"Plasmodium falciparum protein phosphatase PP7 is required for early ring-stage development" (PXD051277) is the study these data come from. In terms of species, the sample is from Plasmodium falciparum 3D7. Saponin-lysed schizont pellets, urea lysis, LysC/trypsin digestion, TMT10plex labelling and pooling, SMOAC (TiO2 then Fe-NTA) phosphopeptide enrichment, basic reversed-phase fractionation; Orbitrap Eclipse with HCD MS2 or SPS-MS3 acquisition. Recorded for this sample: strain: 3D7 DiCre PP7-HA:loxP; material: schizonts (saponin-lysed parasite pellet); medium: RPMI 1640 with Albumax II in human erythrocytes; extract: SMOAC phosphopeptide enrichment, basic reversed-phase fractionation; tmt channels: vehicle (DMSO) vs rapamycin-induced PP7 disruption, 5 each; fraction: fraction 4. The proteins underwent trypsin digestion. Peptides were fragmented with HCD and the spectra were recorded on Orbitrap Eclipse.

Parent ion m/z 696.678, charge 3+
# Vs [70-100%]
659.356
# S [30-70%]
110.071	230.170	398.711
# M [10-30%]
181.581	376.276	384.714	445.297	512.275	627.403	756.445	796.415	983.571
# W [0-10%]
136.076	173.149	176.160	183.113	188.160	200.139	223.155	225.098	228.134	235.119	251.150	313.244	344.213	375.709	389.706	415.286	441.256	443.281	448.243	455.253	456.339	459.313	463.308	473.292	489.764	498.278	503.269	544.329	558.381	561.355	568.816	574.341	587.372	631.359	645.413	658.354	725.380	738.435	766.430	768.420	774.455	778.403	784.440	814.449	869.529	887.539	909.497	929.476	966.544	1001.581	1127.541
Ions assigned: b4 = 659.356, b5++ = 398.711, tag ion = 230.170, imm(H) = 110.071, b5 = 796.415, b7++ = 512.275, y1 = 376.276, y2-H3PO4 = 445.297, b1 = 344.213, b6++ = 455.253, y3-H3PO4 = 558.381, b3 = 544.329, b2 = 443.281, a5 = 768.420, internal IN = 228.134, internal IN-CO = 200.139, b5-H2O = 778.403, b7-H2O++ = 503.269, a2 = 415.286, b8++ = 568.816, y4-H3PO4 = 725.380, a4 = 631.359, internal HI = 251.150, b6 = 909.497, y2-H3PO4++ = 223.155, b5-H2O++ = 389.706
Putative peptide: [TMT6plex]-NVTDHINIES[Phospho]IS[Phospho]K[TMT6plex] - 99%
Modified residues: a TMT 6/10/11-plex tag on the N-terminus, phosphorylation on S10, phosphorylation on S12 and a TMT 6/10/11-plex tag on K13; Intensity explained: 69%; Cleavages seen: 9 of 12; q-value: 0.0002; Protein's organism: Plasmodium falciparum; Order taken from the database: E9-S12